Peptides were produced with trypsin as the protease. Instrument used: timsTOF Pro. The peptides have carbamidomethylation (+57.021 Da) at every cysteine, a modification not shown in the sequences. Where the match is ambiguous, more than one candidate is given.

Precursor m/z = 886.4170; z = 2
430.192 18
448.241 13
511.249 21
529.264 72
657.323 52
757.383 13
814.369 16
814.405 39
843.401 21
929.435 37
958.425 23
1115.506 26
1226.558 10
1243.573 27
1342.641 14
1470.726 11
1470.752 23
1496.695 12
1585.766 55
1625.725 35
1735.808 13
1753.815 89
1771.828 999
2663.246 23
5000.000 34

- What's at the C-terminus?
  Lysine (K).

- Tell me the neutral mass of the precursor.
  Computed: 1770.819 Da. Method: (m/z − 1.00728) × 2.

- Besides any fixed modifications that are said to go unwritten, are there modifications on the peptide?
  Modifications to report: none.

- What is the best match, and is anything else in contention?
  1) ADDKVQWDGHTATAEK | high

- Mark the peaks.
  y4 at 448.241 | y7 at 757.383 | y8 at 814.405 | y9 at 929.435 | y10 at 1115.506 | y11 at 1243.573 | y12 at 1342.641 | y13 at 1470.726 | y14 at 1585.766 | b4 at 430.192 | b5 at 529.264 | b6 at 657.323 | b7 at 843.401 | b8 at 958.425 | b14 at 1496.695 | b15 at 1625.725 | y11-NH3 at 1226.558 | b5-H2O at 511.249 | parent at 1771.828

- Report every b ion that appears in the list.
  b4, b5, b6, b7, b8, b14 and b15.

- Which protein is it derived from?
  Splicing factor 3A subunit 1 (EDS130_LOCUS13402, A0A814A862, Adineta ricciae), residues 540 to 555; the same sequence is also encoded elsewhere (other genes: 6).

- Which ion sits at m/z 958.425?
  m/z 958.425 represents b8, namely the first 8 residues (ADDKVQWD), charge 1+.